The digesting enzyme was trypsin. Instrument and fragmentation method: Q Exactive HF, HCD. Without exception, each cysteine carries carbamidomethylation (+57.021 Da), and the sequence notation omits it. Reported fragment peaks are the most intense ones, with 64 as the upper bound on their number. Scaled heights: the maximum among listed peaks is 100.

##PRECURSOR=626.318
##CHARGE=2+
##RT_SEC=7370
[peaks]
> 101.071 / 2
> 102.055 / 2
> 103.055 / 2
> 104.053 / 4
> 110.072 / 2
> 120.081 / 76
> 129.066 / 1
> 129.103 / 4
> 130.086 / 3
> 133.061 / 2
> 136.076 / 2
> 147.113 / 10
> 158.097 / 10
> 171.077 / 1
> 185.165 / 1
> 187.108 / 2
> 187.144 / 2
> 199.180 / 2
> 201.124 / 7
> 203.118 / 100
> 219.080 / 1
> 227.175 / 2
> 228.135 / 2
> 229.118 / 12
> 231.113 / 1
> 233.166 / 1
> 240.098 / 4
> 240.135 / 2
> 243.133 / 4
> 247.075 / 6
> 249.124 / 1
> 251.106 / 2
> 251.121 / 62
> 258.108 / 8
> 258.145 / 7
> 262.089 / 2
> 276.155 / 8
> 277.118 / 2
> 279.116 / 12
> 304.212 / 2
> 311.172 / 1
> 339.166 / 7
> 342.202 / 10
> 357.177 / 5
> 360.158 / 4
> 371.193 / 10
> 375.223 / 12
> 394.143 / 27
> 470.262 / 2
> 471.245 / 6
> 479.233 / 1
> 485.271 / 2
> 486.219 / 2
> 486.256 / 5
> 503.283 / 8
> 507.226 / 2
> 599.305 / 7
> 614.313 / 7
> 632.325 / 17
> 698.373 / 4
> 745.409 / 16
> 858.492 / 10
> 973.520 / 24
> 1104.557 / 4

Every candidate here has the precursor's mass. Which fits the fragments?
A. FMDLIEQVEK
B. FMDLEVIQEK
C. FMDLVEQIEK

FMDLIEQVEK (A).

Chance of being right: 99%
Peak assignments: 101.07 is immonium Q, 102.06 is immonium E, 104.05 is immonium M, 120.08 is immonium F, 129.10 is y(1)-H2O, 130.09 is y(1)-NH3, 147.11 is y(1), 199.18 is internal LI-CO, 201.12 is internal DL-CO, 219.08 is internal MD-CO, 227.18 is internal LI, 228.14 is internal QV, 229.12 is internal DL, 240.10 is internal EQ-H2O, 243.13 is internal IE, 247.08 is internal MD, 251.12 is a(2), 258.11 is internal EQ, 258.15 is y(2)-H2O, 276.16 is y(2), 279.12 is b(2), 339.17 is internal EQV-H2O, 342.20 is internal DLI, 357.18 is internal EQV, 360.16 is internal MDL, 371.19 is internal IEQ, 375.22 is y(3), 394.14 is b(3), 470.26 is internal IEQV, 471.25 is internal DLIE, 479.23 is a(4), 485.27 is y(4)-H2O, 486.22 is internal EQVE, 486.26 is y(4)-NH3, 503.28 is y(4), 507.23 is b(4), 614.31 is y(5)-H2O, 632.33 is y(5), 745.41 is y(6), 858.49 is y(7), 973.52 is y(8), 1104.56 is y(9)